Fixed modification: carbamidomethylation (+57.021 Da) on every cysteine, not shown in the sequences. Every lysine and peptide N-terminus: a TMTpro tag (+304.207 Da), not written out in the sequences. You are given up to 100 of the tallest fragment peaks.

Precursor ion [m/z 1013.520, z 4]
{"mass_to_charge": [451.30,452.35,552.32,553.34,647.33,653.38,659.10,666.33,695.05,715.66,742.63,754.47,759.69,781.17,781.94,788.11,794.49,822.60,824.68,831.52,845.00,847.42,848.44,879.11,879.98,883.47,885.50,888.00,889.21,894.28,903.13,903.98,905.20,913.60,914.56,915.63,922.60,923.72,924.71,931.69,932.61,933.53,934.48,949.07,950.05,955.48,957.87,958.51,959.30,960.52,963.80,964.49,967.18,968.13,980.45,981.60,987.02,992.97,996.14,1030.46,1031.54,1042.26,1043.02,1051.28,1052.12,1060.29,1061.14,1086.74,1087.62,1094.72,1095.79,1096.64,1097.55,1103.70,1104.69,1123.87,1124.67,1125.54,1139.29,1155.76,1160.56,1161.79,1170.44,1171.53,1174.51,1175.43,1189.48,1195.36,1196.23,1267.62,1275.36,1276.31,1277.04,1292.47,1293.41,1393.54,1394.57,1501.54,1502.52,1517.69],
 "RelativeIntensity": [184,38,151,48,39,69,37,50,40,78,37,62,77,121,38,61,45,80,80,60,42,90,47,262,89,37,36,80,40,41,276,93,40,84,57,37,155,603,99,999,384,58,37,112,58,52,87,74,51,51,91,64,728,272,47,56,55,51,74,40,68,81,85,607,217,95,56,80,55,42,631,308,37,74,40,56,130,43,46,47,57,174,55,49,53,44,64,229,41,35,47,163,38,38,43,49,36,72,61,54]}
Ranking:
  ENVSILAEDLEGSLASSVAGPNSESM(ox)IFETTTK (secure, 99%)
Modified residues: oxidation on M26
Theoretical neutral mass: 4050.0488 Da
Intensity explained: 47%
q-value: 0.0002
Neutral mass: 4050.051 Da
Residues the ladder does not order: E1-V3, S4-I5, D9-E11, G12-S13, L14-A15, S17-A19, P21-I27
Annotated peaks:
451.30  y1+
452.35  y1+ M+1
552.32  y2+
553.34  y2+ M+1
647.33  b3+
653.38  y3+
754.47  y4+
847.42  b5+
848.44  b5+ M+1
883.47  y5+
903.13  y13++
923.72  b15++
931.69  y14++
960.52  b6+
967.18  b16++
1030.46  y6+
1031.54  b7+
1051.28  b18-H2O++ or y17-H2O++
1060.29  y17++ or b18++
1095.79  b19++
1103.70  y18++
1160.56  b8+
1195.36  y20++
1267.62  y22++
1517.69  b11+

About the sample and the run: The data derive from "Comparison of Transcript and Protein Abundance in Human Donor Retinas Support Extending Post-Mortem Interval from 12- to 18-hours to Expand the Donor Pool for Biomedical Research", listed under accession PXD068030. Derived from Homo sapiens. Conditions of this sample: material: retina (macular punch inferior to fovea); mixed in multiplex: post-mortem interval 12 h and 18 h, 7 donors; fraction: high pH fraction 24% acetonitrile. Protease for the digest: trypsin. Instrument used: Orbitrap Eclipse. Fragmentation used: CID. The fragment scans are low resolution (about ±0.5 m/z).